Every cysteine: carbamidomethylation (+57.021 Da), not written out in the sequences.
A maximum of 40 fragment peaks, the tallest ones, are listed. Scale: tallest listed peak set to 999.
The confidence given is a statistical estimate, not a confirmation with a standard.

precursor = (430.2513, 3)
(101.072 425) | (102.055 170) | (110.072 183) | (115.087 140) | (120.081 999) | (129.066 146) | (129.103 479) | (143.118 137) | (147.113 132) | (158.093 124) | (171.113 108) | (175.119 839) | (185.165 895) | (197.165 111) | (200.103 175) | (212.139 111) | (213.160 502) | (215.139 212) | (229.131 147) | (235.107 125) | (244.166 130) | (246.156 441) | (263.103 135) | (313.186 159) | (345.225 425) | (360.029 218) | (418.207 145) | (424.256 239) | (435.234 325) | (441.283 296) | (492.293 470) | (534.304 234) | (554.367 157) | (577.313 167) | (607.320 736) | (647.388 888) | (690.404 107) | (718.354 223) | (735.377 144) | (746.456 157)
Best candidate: KIAQLQDFVAR
P(correct): 99%
PTMs: none
Formula: C58H97N17O16
Error: +1.7 ppm
Matched intensity: 55%
Bond coverage: 7 of 10
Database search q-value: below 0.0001
Protein's organism: Myxococcus xanthus
Precursor neutral mass: 1287.732 Da
Order taken from the database: K1-Q4
Labelled peaks: immonium Q at 101.072; immonium F at 120.081; internal VA-CO at 143.118; y1-NH3 at 158.093; internal VA at 171.113; y1 at 175.119; internal AQ at 200.103; b4-H2O++ at 212.139; y2-NH3 at 229.131; internal DF-CO at 235.107; y2 at 246.156; internal DF at 263.103; internal IAQ at 313.186; y3 at 345.225; b4-NH3 at 424.256; b4 at 441.283; y4 at 492.293; b5 at 554.367; y5 at 607.320; y6-NH3 at 718.354; y6 at 735.377
Probable co-eluting peptide: IVIVPYR, 2+, precursor 430.27. Ions: b2 at 213.160; y3 at 435.234; y4 at 534.304; y5 at 647.388; y6 at 746.456

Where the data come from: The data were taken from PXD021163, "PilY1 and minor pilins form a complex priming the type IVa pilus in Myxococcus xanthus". Sample: Myxococcus xanthus DK 1622. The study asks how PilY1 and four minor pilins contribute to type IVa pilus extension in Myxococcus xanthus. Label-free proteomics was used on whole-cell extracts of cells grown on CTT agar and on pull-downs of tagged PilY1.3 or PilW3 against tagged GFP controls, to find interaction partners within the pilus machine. Sample details: strain: DK1622 derivative. Protease for the digest: trypsin. The instrument in this experiment was Q Exactive.